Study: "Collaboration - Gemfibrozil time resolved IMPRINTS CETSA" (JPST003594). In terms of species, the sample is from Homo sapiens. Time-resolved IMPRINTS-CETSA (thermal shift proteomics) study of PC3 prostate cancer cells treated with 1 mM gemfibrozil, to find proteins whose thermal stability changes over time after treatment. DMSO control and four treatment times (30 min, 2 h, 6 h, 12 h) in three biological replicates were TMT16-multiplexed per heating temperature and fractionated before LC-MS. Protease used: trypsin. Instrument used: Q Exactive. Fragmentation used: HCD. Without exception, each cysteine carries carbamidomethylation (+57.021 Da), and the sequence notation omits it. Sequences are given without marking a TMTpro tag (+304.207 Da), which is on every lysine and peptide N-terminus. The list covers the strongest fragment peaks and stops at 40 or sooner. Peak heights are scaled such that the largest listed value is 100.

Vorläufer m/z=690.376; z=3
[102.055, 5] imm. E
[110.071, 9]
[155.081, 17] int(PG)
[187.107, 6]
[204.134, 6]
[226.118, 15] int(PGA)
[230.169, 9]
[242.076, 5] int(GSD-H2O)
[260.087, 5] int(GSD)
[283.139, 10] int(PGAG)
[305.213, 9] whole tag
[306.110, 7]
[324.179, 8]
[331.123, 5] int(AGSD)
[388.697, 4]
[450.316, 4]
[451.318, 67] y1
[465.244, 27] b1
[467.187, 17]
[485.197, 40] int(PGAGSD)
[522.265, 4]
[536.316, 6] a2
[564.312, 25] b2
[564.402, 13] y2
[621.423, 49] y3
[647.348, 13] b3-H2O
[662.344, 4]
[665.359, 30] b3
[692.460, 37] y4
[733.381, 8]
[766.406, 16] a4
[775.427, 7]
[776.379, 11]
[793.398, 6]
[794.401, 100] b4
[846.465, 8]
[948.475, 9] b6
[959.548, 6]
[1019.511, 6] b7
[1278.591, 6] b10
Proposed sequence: CVTEPGAGSDVAGIK
Chance of being right: 99%
Other candidates: none close
Molecular formula: C76[13C]14H151N19[15N]4O29S; Calculated mass: 2068.1120 Da; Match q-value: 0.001; Protein's organism: Homo sapiens